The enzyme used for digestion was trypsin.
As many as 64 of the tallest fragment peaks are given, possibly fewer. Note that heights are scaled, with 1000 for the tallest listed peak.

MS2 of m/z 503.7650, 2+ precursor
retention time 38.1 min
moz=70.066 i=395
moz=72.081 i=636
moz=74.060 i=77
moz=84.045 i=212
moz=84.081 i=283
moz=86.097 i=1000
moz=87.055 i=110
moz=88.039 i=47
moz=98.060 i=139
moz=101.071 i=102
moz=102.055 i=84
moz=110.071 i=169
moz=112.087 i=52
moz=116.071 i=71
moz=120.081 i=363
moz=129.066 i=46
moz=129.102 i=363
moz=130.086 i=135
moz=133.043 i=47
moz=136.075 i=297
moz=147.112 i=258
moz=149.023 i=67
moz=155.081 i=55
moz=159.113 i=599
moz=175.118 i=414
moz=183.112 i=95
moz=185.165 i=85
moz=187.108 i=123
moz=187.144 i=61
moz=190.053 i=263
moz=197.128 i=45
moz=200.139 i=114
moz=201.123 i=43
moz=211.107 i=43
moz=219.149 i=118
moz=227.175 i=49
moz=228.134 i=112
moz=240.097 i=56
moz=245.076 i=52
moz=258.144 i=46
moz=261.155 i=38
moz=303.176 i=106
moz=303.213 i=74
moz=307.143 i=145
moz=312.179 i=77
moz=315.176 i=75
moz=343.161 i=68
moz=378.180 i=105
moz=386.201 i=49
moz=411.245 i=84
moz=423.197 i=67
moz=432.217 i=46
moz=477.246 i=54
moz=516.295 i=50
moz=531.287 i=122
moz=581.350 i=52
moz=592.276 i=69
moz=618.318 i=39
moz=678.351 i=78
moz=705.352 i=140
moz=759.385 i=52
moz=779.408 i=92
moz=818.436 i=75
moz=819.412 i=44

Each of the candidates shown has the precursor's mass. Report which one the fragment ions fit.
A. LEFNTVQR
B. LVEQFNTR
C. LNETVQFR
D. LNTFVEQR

Candidate D. Counting the matched b and y ions gives 2 for A, 1 for B, 3 for C and 7 for D.

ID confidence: good
Assigned peaks: 86.097 (immonium L/I) | 72.081 (immonium V) | 175.118 (y1) | 120.081 (immonium F) | 84.045 (immonium E-18) | 531.287 (y4) | 200.139 (a2) | 228.134 (b2) | 87.055 (immonium N) | 303.176 (y2) | 101.071 (immonium Q) | 779.408 (y6) | 102.055 (immonium E) | 678.351 (y5) | 74.060 (immonium T) | 112.087 (immonium R-17) | 432.217 (y3) | 211.107 (b2-17)